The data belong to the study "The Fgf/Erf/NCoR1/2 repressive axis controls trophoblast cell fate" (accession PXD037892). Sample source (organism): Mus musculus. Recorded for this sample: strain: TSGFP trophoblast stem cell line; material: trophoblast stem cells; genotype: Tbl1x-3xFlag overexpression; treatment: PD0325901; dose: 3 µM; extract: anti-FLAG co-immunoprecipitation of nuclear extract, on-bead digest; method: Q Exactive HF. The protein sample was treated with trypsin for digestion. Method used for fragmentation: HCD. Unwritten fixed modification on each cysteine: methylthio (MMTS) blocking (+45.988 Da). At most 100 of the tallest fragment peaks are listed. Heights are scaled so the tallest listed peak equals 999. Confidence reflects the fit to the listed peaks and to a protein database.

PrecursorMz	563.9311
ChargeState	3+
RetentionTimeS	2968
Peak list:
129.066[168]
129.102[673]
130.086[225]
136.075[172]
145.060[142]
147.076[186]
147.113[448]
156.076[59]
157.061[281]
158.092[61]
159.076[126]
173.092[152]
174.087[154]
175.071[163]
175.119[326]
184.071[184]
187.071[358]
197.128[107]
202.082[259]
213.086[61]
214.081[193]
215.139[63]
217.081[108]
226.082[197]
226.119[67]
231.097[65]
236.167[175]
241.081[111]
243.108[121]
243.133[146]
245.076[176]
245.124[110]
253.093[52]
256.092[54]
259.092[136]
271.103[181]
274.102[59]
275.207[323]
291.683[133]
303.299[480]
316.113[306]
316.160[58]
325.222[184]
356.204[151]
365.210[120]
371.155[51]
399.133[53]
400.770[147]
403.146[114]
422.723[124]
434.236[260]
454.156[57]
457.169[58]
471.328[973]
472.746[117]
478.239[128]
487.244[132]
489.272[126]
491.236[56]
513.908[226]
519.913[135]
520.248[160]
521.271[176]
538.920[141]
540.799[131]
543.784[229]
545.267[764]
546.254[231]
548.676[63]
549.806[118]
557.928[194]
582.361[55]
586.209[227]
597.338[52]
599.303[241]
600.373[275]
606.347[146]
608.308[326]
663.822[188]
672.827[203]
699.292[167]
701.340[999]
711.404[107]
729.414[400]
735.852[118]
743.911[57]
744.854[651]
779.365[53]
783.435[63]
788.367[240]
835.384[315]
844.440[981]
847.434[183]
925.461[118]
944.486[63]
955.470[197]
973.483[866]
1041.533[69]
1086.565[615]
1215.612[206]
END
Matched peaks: 147.113 y1, 275.207 y2, 471.328 y4, 236.167 y4^2, 600.373 y5, 729.414 y6, 365.210 y6^2, 844.440 y7, 422.723 y7^2, 973.483 y8, 487.244 y8^2, 1086.565 y9, 543.784 y9^2, 1215.612 y10, 608.308 y10^2, 672.827 y11^2, 701.340 y12^2, 744.854 y13^2, 788.367 y14^2, 202.082 b3, 129.102 y1-18, 130.086 y1-17, 582.361 y5-18, 291.683 y5-18^2, 711.404 y6-18, 356.204 y6-18^2, 955.470 y8-18, 478.239 y8-18^2, 599.303 y10-18^2, 663.822 y11-18^2, 735.852 y13-18^2, 779.365 y14-18^2, 184.071 b3-18, 271.103 b4-18, 457.169 b6-18, 586.209 b7-18, 699.292 b8-18, 174.087 a3, 557.928 precursor-18^3, 145.060 internal GS, 147.076 internal SS-28, 157.061 internal SS-18, 159.076 internal GE-28, 175.071 internal SS, 187.071 internal GE, 197.128 internal PV, 215.139 internal EL-28, 217.081 internal ED-28, 231.097 internal EE-28, 241.081 internal EE-18, 243.133 internal EL, 245.076 internal ED, 256.092 internal SGE-18, 259.092 internal EE, 274.102 internal SGE, 316.113 internal GEE, 325.222 internal PVK, 403.146 internal SGEE
Match: GGSSGEELEDEEPVKK
Confidence: 0.99
Mass error: -1.5 ppm
Matched intensity: 70%
Cleavages seen: 13 of 15
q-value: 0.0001
Neutral mass: 1688.771 Da
Residues whose order the peaks leave open: P13-V14